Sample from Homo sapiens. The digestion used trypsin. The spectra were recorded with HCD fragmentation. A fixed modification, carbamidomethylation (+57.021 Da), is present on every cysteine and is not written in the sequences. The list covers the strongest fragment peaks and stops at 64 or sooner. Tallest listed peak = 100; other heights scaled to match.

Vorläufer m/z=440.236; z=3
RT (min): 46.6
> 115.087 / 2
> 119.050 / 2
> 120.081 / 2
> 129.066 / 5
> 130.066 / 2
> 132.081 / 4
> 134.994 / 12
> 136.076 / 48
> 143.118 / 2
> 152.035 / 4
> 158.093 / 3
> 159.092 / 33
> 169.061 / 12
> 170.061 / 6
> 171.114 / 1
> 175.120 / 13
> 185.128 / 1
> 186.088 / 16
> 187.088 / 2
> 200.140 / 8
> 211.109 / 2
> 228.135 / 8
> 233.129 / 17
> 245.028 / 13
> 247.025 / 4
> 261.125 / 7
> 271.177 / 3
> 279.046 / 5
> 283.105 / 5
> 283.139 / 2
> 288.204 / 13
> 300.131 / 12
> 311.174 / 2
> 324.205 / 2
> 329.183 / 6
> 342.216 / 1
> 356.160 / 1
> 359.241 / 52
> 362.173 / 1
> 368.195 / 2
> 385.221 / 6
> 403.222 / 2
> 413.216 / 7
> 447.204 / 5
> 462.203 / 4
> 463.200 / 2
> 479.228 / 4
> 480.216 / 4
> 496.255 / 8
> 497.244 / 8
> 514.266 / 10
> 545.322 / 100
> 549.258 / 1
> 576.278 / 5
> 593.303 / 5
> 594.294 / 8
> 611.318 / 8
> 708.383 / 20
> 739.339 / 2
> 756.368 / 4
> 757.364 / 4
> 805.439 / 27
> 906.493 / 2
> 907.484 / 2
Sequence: GQNLTPYWALR - 0.99
Modified residues: none; Chemical formula: C61H91N17O16; Bonds covered: 9 of 10; Protein match: Protein FAM234B (FAM234B, A2RU67); Residues: 413-423; Taxon: Homo sapiens; Observed mass: 1317.686 Da
Assignments:
- Imm-Y, 136.076
- a2, 158.093
- Imm-W, 159.092
- b2-17, 169.061
- y1, 175.120
- int. AL, 185.128
- b2, 186.088
- int. NL-28, 200.140
- int. NL, 228.135
- int. PY-28, 233.129
- int. PY, 261.125
- y2-17, 271.177
- b3-17, 283.105
- y2, 288.204
- b3, 300.131
- int. NLT-18, 311.174
- int. NLT, 329.183
- y3-17, 342.216
- y3, 359.241
- int. TPY, 362.173
- a4, 385.221
- y6^2, 403.222
- b4, 413.216
- int. PYW, 447.204
- b5-18, 496.255
- b5, 514.266
- y4, 545.322
- b6-18, 593.303
- b6-17, 594.294
- b6, 611.318
- y5, 708.383
- b7-18, 756.368
- y6, 805.439
- y7, 906.493